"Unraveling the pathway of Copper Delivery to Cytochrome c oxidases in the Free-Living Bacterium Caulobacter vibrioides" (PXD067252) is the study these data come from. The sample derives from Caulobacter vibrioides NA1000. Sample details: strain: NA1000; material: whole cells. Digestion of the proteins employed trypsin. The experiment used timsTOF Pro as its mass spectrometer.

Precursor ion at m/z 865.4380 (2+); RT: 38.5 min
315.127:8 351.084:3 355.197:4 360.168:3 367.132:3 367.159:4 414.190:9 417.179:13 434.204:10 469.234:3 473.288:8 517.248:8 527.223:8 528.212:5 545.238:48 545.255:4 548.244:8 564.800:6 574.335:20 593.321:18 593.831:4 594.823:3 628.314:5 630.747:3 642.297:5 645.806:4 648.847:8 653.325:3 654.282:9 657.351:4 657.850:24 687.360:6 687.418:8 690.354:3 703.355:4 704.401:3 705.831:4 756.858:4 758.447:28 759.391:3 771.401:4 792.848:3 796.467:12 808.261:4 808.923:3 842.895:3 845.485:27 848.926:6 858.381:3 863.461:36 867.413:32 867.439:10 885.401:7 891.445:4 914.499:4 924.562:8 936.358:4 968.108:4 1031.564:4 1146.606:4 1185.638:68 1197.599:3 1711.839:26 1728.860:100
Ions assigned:
473.288  y(4)
574.335  y(5)
687.418  y(6)
758.447  y(7)
845.485  y(8)
1031.564  y(9)
1185.638  y(11)
593.321  y(11)++
657.351  y(12)++
417.179  b(4)
545.238  b(5)
642.297  b(6)
885.401  b(8)
648.847  y(12)-NH3++
527.223  b(5)-H2O
528.212  b(5)-NH3
517.248  a(5)
Rank 1: MVGEQPGWSALTGQIR
Probability correct: 0.99
Mods: none; Chemical formula: C75H120N22O23S; Theoretical neutral mass: 1728.8617 Da; Precursor error: -0.2 ppm; Share of listed intensity explained: 41%; Taxon: Caulobacter vibrioides; Observed mass: 1728.861 Da; Order not shown by the fragments: M1-E4, G13-R16